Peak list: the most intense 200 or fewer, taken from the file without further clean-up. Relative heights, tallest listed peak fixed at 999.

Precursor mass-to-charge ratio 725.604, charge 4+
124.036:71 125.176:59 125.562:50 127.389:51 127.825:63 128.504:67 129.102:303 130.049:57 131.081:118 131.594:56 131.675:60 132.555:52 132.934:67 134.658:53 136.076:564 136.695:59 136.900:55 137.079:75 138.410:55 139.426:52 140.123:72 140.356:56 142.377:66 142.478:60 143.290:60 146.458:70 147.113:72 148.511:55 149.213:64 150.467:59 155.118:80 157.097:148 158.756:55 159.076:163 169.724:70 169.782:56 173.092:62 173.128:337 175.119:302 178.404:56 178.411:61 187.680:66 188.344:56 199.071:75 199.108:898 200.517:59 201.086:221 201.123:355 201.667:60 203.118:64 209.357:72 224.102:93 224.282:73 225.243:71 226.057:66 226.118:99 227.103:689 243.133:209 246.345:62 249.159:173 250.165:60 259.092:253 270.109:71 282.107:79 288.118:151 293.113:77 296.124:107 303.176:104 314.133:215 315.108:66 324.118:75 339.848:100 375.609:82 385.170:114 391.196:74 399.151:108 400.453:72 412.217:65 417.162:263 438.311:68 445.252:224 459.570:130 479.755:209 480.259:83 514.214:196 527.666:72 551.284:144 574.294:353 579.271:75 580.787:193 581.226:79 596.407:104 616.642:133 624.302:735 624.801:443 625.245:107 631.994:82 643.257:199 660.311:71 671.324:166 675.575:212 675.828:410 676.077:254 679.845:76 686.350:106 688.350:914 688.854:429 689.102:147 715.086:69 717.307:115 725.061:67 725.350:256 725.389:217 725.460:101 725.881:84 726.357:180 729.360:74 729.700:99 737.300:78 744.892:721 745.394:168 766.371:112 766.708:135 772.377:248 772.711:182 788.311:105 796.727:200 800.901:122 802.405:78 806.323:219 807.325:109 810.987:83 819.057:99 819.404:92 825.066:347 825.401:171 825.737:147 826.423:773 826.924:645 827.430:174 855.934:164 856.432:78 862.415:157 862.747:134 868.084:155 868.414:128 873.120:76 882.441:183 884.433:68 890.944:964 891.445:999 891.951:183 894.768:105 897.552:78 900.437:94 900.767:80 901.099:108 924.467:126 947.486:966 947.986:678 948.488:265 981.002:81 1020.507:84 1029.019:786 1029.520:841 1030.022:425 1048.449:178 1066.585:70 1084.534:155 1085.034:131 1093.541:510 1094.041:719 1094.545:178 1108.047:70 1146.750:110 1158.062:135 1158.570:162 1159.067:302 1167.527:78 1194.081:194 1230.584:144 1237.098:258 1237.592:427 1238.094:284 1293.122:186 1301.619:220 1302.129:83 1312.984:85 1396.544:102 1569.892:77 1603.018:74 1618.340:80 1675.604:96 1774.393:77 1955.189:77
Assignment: LSPESAEEYIEYLKSSDRLDEAAQR
Chance of being right: 99%
Modifications: none
Formula: C124H195N33O47
Monoisotopic mass: 2898.3883 Da
Bonds covered: 19 of 24
Source protein: Pre-mRNA-splicing factor SYF1 (XAB2, Q9HCS7)
Organism: Homo sapiens
Precursor neutral mass: 2898.387 Da
Explained peaks: 175.119 is y1; 303.176 is y2; 445.252 is y4; 574.294 is y5; 802.405 is y7; 479.755 is y8++; 580.787 is y10++; 624.302 is y11++; 688.350 is y12++; 744.892 is y13++; 826.423 is y14++; 551.284 is y14+++; 890.944 is y15++; 947.486 is y16++; 631.994 is y16+++; 1029.019 is y17++; 686.350 is y17+++; 1093.541 is y18++; 729.360 is y18+++; 1158.062 is y19++; 772.377 is y19+++; 1237.098 is y21++; 825.066 is y21+++; 1301.619 is y22++; 868.084 is y22+++; 900.437 is y23+++; 675.575 is y23++++; 201.123 is b2; 819.057 is b21+++; 1020.507 is y17-NH3++; 1084.534 is y18-H2O++; 173.128 is a2; 131.081 is internal-SA-CO; 159.076 is internal-SA; 173.092 is internal-AE-CO; 199.108 is internal-PE-CO; 201.086 is internal-AE; 227.103 is internal-PE; 243.133 is internal-IE; 259.092 is internal-EE; 270.109 is internal-ESA-H2O; 288.118 is internal-ESA; 293.113 is internal-EY; 296.124 is internal-SPE-H2O; 314.133 is internal-SPE; 385.170 is internal-PESA; 417.162 is internal-ESAE; 514.214 is internal-PESAE; 643.257 is internal-PESAEE; 136.076 is immonium Y; 137.079 is immonium Y M+1; 480.259 is y8++ M+1; 624.801 is y11++ M+1; 675.828 is y23++++ M+1; 676.077 is y23++++ M+2; 688.854 is y12++ M+1; 729.700 is y18+++ M+1; 745.394 is y13++ M+1; 772.711 is y19+++ M+1; 825.401 is y21+++ M+1; 825.737 is y21+++ M+2; 826.924 is y14++ M+1; 827.430 is y14++ M+2; 868.414 is y22+++ M+1; 891.445 is y15++ M+1; 891.951 is y15++ M+2; 900.767 is y23+++ M+1; 901.099 is y23+++ M+2; 947.986 is y16++ M+1; 948.488 is y16++ M+2; 1029.520 is y17++ M+1; 1030.022 is y17++ M+2; 1085.034 is y18-H2O++ M+1; 1094.041 is y18++ M+1; 1094.545 is y18++ M+2; 1158.570 is y19++ M+1; 1159.067 is y19++ M+2; 1237.592 is y21++ M+1; 1238.094 is y21++ M+2; 1302.129 is y22++ M+1

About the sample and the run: The sample was obtained from Homo sapiens. Sample conditions: clinical group: histologically normal; time: fetal; material: ovary; extract: basic reversed-phase peptide fractionation; method: basic reversed-phase fractionation, LTQ Orbitrap Elite; fraction: 12. Cleaved with trypsin. The peptide ions were fragmented by HCD.